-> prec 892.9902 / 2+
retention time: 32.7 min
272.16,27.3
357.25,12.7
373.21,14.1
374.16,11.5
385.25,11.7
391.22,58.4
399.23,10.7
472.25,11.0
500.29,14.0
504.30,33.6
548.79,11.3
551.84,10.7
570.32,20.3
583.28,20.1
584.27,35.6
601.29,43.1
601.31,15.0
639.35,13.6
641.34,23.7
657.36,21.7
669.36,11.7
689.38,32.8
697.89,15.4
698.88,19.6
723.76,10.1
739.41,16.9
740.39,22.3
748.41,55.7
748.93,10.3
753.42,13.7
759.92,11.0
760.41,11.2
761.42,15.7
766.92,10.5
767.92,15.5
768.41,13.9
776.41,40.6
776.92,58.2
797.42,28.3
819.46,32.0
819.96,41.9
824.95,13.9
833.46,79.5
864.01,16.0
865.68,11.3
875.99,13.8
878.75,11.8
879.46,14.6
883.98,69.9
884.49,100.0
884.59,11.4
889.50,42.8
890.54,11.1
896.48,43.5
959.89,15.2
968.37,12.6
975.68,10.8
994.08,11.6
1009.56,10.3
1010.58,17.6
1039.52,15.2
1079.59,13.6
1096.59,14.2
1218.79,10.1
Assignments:
y4	391.22
y5 +I	504.30
y7 +GQ	689.38
y8 +S	776.41
y9 +L	889.50
b5	472.25
b6 +E	601.29
b8 +PV	797.42
b9 +V	896.48
b10 +L	1009.56
b11 +S	1096.59
b11²⁺	548.79
b13²⁺ +GQ	641.34
b14²⁺ +I	697.89
b15²⁺ +T	748.41
b16²⁺ +G	776.92
b17²⁺ +L	833.46
y3-H2O	272.16
y4-H2O	373.21
y17-H2O²⁺	819.96
b6-H2O	583.28
b6-NH3	584.27
b9-NH3	879.46
b11-NH3	1079.59
b15-H2O²⁺	739.41
b16-H2O²⁺	767.92
b16-NH3²⁺	768.41
b17-NH3²⁺	824.95
precursor-H2O²⁺	883.98
precursor-NH3²⁺	884.49
Proposed peptide: QKASGEPVVLSGQITGLT - high, 99%
Modified residues: none | Elemental formula: C77H133N21O27 | Theoretical neutral mass: 1783.9680 Da | Share of listed intensity explained: 68% | Backbone bonds with an ion: 11 of 17 | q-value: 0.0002 | Source protein: Superoxide dismutase [Cu-Zn] (Sod1, P08228) | Residues: 23-40 | Organism: Mus musculus

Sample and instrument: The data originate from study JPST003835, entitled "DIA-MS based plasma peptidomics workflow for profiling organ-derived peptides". Species of origin: Mus musculus. The sample: material: kidney; extract: endogenous peptide extract. The peptides were analyzed without enzymatic digestion. The experiment used timsTOF HT as its mass spectrometer.